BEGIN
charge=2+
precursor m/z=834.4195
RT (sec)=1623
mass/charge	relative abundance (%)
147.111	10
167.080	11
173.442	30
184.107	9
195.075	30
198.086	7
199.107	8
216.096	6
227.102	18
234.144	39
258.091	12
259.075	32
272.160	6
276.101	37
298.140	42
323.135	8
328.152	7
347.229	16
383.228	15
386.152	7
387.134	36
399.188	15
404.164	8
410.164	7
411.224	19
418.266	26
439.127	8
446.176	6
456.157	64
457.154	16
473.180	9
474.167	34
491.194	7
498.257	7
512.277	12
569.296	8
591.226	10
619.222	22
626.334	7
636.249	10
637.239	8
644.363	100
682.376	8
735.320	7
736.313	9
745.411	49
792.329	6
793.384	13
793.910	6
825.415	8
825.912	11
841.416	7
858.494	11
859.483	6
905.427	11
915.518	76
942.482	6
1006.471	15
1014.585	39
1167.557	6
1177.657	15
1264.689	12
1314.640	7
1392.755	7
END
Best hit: QM[+15.9949]QSYVGITPEAISK
ID confidence: very strong, 99%
Mods: oxidation on M2 | Elemental formula: C72H118N18O25S | Mass error: +0.5 ppm | Share of listed intensity explained: 70% | Cleavages seen: 12 of 14 | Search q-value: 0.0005 | Source protein: Efflux transporter, RND family, MFP subunit (HMPREF0397_1743, D5REV8) | Protein positions: 215-229 | Order taken from the database: Q1-M2, P10-E11
Explained peaks: y1 = 147.111 | y2 = 234.144 | y3 = 347.229 | y4 = 418.266 | y6 = 644.363 | y7 = 745.411 | y8 = 858.494 | y9 = 915.518 | y10 = 1014.585 | y11 = 1177.657 | y12 = 1264.689 | y13 = 1392.755 | b2 = 276.101 | b3 = 404.164 | b4 = 491.194 | b2-H2O = 258.091 | b2-NH3 = 259.075 | b3-H2O = 386.152 | b3-NH3 = 387.134 | b4-H2O = 473.180 | b4-NH3 = 474.167 | b5-H2O = 636.249 | b5-NH3 = 637.239 | b6-H2O = 735.320 | b7-H2O = 792.329 | b8-H2O = 905.427 | b9-H2O = 1006.471 | parent-H2O 2+ = 825.415 | parent-NH3 2+ = 825.912 | int. TP = 199.107 | int. PE = 227.102 | int. GIT = 272.160 | int. PEA = 298.140 | int. TPE = 328.152 | int. TPEA = 399.188 | int. PEAI = 411.224 | int. PEAIS = 498.257

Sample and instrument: Organism of origin: Fusobacterium nucleatum subsp. nucleatum ATCC 23726. The sample: strain: ATCC 23726. Protease for the digest: trypsin. For these measurements the instrument was Orbitrap Fusion and fragmentation was done by HCD.